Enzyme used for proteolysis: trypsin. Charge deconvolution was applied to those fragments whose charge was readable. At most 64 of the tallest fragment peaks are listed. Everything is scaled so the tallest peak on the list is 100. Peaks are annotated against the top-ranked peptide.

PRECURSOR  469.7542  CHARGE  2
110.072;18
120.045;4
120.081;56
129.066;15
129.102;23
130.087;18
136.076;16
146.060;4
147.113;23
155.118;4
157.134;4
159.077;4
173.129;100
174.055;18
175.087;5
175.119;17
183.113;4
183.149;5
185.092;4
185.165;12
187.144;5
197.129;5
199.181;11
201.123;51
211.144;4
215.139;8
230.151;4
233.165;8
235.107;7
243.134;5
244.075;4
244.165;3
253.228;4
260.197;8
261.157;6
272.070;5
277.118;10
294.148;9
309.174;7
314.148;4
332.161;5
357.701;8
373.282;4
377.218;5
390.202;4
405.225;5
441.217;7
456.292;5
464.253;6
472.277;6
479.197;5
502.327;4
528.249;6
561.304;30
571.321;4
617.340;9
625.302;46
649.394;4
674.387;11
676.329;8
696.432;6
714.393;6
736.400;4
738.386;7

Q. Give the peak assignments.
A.
147.11: y1 +K
294.15: y2 +M[Oxidation]
441.22: y3 +F
528.25: y4 +S
625.30: y5 +P
738.39: y6 +L
201.12: b2 +SI
129.10: y1-H2O
130.09: y1-NH3
230.15: y2-CH4SO
277.12: y2-NH3
377.22: y3-CH4SO
464.25: y4-CH4SO
561.30: y5-CH4SO
674.39: y6-CH4SO
183.11: b2-H2O
173.13: a2
183.15: LP-CO internal
185.09: PS internal
211.14: LP internal
235.11: SF internal
314.15: PSF-H2O internal
332.16: PSF internal
479.20: PSFM[Oxidation] internal
120.08: imm(F)

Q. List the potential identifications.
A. SILPSFM[Oxidation]K, 0.99

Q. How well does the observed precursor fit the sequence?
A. The m/z calculates to 469.7544, so the error is -0.5 ppm.